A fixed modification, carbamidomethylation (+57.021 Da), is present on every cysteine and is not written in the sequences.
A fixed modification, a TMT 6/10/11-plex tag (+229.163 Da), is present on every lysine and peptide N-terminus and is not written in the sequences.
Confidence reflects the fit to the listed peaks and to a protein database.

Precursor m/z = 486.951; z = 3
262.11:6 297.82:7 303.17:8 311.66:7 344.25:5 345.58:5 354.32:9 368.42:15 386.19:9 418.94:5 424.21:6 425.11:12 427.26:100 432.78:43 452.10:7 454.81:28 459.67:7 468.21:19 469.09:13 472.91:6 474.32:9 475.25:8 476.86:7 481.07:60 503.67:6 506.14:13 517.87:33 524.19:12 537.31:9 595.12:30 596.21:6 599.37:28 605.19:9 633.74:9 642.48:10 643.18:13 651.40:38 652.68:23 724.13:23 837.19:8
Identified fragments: b_3 2+ 311.66; b_4 2+ 368.42; b_1 386.19; y_3 425.11; b_5 2+ 432.78; b_6 2+ 468.21; prec-H2O 3+ 481.07; b_2-NH3 or y_4-H2O 506.14; b_7 2+ 517.87; y_4 524.19; y_9 2+ 537.31; y_5 595.12; y_5 isotope 596.21; b_8 2+ 599.37; b_3-NH3 605.19; b_9-H2O 2+ 633.74; b_9 2+ 643.18; y_6 724.13; y_7 837.19
Leading candidate: RHVIEAVYSR
Confidence: near certain, 99%
Mods: only the fixed ones
Formula: C62[13C]4H108N19[15N]O17
Calculated mass: 1457.8306 Da
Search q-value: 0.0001
Order taken from the database: H2-V3

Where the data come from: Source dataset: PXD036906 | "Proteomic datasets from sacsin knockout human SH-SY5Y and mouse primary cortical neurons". The sample was taken from Mus musculus. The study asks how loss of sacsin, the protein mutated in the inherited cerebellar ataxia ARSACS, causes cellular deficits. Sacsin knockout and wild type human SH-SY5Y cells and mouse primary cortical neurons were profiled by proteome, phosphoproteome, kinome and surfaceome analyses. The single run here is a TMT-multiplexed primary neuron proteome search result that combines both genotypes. Protease used: trypsin. Fragmentation by CID. Fragment masses are of low resolution, good to about 0.5 m/z.